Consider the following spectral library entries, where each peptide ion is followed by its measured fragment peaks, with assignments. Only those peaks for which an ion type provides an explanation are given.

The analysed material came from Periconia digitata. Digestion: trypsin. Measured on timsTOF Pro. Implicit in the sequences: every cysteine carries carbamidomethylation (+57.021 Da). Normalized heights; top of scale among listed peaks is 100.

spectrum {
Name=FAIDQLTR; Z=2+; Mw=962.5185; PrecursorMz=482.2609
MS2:
259.135|2 y_2-NH3+
372.219|2 y_3-NH3+
389.252|4 y_3+
499.292|2 y_4-H2O+
517.304|25 y_4+
615.303|3 y_5-NH3+
632.328|77 y_5+
727.409|6 y_6-H2O+
728.386|2 y_6-NH3+
745.414|100 y_6+
816.453|43 y_7+
}
Confidence: secure, 99%

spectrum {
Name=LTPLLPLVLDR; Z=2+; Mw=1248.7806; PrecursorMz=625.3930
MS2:
312.189|1 b_3+
520.343|2 b_5-H2O+
568.849|2 y_10++
615.374|3 y_5+
712.429|100 y_6+
825.511|30 y_7+
938.596|8 y_8+
1035.652|80 y_9+
}
Confidence: secure, 99%